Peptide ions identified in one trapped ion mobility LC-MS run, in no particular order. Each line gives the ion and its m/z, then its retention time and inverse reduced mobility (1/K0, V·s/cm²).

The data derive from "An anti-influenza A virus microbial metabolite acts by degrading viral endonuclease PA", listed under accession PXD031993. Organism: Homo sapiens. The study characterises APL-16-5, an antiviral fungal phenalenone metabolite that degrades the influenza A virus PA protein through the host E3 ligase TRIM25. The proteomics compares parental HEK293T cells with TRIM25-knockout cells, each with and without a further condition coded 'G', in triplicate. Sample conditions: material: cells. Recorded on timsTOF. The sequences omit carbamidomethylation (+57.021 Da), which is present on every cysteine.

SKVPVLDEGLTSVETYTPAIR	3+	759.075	68.0	0.953
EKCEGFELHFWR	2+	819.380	51.8	1.052
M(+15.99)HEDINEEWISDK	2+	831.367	32.6	1.059
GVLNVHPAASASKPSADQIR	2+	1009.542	24.7	1.199
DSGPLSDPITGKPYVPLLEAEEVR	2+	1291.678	77.5	1.334
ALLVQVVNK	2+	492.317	40.5	0.852
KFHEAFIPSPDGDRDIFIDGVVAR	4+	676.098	60.7	0.949
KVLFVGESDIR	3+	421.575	36.4	0.767
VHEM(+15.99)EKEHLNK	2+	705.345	6.3	0.983
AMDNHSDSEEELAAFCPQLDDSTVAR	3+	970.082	57.7	1.002
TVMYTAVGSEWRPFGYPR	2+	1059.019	63.9	1.254
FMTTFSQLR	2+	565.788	49.3	0.902
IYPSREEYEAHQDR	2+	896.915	11.0	1.117
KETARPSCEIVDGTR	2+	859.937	10.9	1.058
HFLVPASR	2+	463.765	20.0	0.833
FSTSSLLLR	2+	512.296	52.5	0.867
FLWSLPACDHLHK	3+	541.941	53.7	0.826
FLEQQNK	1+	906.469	11.1	1.136
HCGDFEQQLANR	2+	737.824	21.5	0.994
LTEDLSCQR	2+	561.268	15.8	0.886
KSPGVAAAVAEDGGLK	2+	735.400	26.4	1.024
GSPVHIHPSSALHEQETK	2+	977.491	13.1	1.176
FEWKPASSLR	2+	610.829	36.9	0.942
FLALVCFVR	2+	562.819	78.3	0.897
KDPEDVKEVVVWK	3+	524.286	34.2	0.820
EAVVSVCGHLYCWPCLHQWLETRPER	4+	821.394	69.6	0.996
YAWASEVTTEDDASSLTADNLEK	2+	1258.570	59.2	1.324
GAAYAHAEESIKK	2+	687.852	8.8	1.009
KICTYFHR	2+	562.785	14.3	0.898
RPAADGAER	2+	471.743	6.2	0.820
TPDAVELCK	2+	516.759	21.9	0.851
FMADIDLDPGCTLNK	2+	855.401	62.8	1.092
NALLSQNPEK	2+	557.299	19.4	0.894
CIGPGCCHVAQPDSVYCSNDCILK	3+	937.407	43.9	1.020
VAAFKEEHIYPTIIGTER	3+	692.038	45.9	0.977
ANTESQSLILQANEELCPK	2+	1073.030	56.7	1.232
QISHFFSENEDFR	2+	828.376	42.1	1.067
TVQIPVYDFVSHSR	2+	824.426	60.2	1.145
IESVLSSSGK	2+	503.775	20.3	0.845
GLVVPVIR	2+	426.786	52.0	0.805
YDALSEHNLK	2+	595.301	18.3	0.940